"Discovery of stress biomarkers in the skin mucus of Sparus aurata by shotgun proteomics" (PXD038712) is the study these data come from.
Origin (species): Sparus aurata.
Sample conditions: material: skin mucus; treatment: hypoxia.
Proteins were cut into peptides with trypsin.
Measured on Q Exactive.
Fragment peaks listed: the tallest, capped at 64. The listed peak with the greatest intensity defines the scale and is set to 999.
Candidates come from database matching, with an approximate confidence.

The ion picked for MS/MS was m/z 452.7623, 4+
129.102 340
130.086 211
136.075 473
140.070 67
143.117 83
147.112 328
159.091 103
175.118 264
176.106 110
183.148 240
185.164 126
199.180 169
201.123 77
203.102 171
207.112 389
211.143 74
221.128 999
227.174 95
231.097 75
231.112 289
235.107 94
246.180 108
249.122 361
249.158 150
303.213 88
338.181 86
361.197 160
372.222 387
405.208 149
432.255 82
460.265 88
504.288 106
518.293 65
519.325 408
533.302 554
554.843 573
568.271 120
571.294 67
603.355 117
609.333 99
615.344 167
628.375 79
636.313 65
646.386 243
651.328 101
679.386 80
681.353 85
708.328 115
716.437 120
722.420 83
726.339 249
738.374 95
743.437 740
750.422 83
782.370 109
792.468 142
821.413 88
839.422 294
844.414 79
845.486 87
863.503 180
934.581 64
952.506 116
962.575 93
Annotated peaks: y1 +K at 147.112 | y2 +R at 303.213 | y3 +E at 432.255 | y4 +T at 533.302 | y5 +I at 646.386 | y6 +P at 743.437 | y6++ at 372.222 | b2 +TE at 231.097 | b7 at 726.339 | b8 +I at 839.422 | b9 +L at 952.506 | y1-H2O at 129.102 | y1-NH3 at 130.086 | y5-H2O at 628.375 | b7-H2O at 708.328 | b8-H2O at 821.413 | a2 at 203.102
Candidate sequences:
#1 TESHTGLILLPITERK	high
Calculated monoisotopic mass: 1807.0203 Da; Share of listed intensity explained: 34%; Backbone bonds with an ion: 10 of 15; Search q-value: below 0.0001; Source protein: Desmoplakin b (LOC115591463, A0A671W225); Position in protein: 3380-3395; Observed mass: 1807.020 Da; Order not fixed by the main ion series: T1-E2, S3-L7